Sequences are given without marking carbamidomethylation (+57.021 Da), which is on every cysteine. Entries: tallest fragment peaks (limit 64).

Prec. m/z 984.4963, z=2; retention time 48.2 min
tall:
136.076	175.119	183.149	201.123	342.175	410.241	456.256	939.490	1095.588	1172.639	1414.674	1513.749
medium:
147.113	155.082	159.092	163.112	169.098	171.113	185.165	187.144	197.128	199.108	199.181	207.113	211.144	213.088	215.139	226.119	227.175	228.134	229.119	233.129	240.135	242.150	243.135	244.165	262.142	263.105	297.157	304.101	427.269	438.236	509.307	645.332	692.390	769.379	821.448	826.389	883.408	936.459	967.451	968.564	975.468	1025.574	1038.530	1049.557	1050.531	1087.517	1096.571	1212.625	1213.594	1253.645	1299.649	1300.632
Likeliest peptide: LGGNLVDSYLDEGFLLDK (confidence 90%)
Monoisotopic mass: 1966.9888 Da; Precursor error: -5.4 ppm; Matched intensity: 30%; Order taken from the database: L1-G2, G13-L16
Matched peaks: 136.076 (imm. Y); 147.113 (y_1); 171.113 (b_2); 228.134 (b_3); 262.142 (y_2); 342.175 (b_4); 438.236 (b_5-NH3); 692.390 (y_6); 821.448 (y_7); 936.459 (y_8); 1049.557 (y_9); 1212.625 (y_10); 1299.649 (y_11); 1414.674 (y_12); 1513.749 (y_13)

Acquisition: Biological source: Pocillopora acuta. Recorded for this sample: material: whole larvae (pool of 10); time: stage 4 settler. Digestion was done with trypsin. Run on Q Exactive HF, fragmented with HCD.